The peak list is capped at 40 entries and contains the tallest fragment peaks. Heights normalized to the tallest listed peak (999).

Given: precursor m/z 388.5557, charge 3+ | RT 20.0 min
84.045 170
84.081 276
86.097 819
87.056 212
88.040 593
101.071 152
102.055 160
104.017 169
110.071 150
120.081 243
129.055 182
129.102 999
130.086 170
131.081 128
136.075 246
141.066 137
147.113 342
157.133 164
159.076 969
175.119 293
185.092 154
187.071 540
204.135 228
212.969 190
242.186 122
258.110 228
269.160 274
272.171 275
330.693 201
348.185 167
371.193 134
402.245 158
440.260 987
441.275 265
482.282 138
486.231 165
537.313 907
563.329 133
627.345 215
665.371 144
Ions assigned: 175.12: y1, 272.17: y2, 440.26: y4, 537.31: y5, 269.16: y5^2+, 665.37: y6, 187.07: b2, 258.11: b3, 371.19: b4, 627.35: b6, 88.04: a1, 159.08: a2, 242.19: int LK, 84.05: imm(Q-NH3), 84.08: imm(K-NH3), 86.10: imm(L/I), 101.07: imm(Q)
Possible sequences:
- DAALKQPPAPR, 99%
Modified residues: none | Elemental formula: C51H86N16O15 | Monoisotopic mass: 1162.6459 Da | Precursor error: -0.5 ppm | Intensity explained: 58% | Protein: Septin 9 (SEPTIN9, A0A3Q1MB56) | Position in protein: 257-267 | Precursor neutral mass: 1162.645 Da | Order not shown by the fragments: D1-A2, P8-A9

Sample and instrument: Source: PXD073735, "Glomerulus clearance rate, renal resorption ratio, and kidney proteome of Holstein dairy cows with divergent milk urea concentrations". Sample source (organism): Bos taurus. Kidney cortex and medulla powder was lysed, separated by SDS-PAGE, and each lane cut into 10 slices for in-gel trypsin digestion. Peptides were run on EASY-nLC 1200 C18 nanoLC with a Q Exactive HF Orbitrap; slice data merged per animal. Conditions of this sample: strain: German Holstein; material: kidney cortex and medulla; medium: total mixed ration, 15% crude protein. The digesting enzyme was trypsin. The peptides were measured on Q Exactive HF.